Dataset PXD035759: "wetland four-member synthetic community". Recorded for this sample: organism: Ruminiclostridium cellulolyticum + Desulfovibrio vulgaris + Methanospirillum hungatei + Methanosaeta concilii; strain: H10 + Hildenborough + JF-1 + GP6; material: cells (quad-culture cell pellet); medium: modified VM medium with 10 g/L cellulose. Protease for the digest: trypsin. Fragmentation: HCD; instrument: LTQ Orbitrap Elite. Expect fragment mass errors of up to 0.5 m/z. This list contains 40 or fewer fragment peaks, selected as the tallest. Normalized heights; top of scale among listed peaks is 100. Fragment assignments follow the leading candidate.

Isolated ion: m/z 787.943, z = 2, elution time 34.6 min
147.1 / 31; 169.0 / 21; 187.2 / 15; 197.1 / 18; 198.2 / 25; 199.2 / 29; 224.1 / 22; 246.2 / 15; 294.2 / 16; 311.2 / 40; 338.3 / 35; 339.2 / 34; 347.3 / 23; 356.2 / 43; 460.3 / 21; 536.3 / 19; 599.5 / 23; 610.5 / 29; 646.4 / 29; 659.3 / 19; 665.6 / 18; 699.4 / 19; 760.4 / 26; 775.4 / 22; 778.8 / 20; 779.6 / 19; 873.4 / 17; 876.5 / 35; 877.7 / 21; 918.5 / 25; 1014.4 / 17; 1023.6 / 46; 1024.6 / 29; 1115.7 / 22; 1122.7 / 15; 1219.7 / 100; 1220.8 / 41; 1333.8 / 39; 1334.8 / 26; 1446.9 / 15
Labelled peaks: 1219.7 (y11); 1023.6 (y9); 356.2 (b3); 1220.8 (y11 13C); 1333.8 (y12); 876.5 (y8); 338.3 (b3-H2O); 147.1 (y1); 646.4 (y6); 1024.6 (y9 13C); 610.5 (y11++); 1334.8 (y12 13C); 347.3 (y3); 775.4 (y7); 1115.7 (b10); 224.1 (b2-H2O); 460.3 (y4); 877.7 (y8 13C); 778.8 (precursor-H2O++); 699.4 (b6); 665.6 (b12++); 1446.9 (y13); 246.2 (y2); 1122.7 (y10)
Match: KINPVFTEGEITVK (0.99)
Modifications: none
Theoretical neutral mass: 1573.8716 Da
Protein: Cellulosome anchoring protein cohesin region (Ccel_0733, B8I7V5)
Location: 217-230
Protein's organism: Ruminiclostridium cellulolyticum
Stretches of unproven order: G9-E10